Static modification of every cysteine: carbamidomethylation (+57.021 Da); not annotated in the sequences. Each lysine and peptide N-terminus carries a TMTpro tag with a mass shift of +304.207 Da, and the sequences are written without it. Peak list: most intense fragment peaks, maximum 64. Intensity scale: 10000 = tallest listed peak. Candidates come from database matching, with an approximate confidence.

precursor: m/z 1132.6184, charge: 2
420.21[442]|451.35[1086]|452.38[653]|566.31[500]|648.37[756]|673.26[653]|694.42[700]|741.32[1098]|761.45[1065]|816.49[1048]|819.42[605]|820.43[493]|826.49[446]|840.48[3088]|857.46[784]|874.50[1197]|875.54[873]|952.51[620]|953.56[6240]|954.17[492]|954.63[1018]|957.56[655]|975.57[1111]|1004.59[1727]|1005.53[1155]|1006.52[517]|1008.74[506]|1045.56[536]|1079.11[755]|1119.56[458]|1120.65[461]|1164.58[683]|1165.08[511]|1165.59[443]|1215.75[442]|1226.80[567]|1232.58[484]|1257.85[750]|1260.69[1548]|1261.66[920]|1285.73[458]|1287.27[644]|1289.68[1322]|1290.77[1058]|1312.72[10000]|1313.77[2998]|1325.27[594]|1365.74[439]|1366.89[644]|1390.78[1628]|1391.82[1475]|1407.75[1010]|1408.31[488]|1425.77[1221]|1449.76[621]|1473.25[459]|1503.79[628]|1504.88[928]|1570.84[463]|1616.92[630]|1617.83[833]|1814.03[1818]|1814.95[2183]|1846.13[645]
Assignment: DVELLTGLDFYQDK
Confidence in the match: 99%
Modified residues: only the fixed ones | Precursor mass error: -0.5 ppm | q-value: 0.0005 | Precursor neutral mass: 2263.222 Da | Order not shown by the fragments: V2-E3
Marked peaks:
- 420.21: b1
- 451.35: y1
- 566.31: y2
- 648.37: b3
- 694.42: y3
- 761.45: b4
- 840.48: y4-NH3
- 857.46: y4
- 874.50: b5
- 957.56: b6-H2O
- 975.57: b6
- 1004.59: y5
- 1005.53: y5 13C
- 1119.56: y6
- 1215.75: y7-NH3
- 1232.58: y7
- 1260.69: b9
- 1261.66: b9 13C
- 1289.68: y8
- 1290.77: y8 13C
- 1390.78: y9
- 1391.82: y9 13C
- 1407.75: b10
- 1503.79: y10
- 1570.84: b11
- 1616.92: y11
- 1814.03: b13
- 1814.95: b13 13C

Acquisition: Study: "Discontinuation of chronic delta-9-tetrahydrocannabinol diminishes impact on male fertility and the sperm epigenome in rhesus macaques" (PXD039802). Species of origin: Macaca mulatta. Recorded for this sample: run type: fraction series; material: seminal fluid; mixed conditions: pre-THC, moderate THC, heavy THC and post-discontinuation samples plus pooled reference. Proteolysis was carried out with trypsin. Data were collected on Orbitrap Fusion. Expect fragment mass errors of up to 0.5 m/z.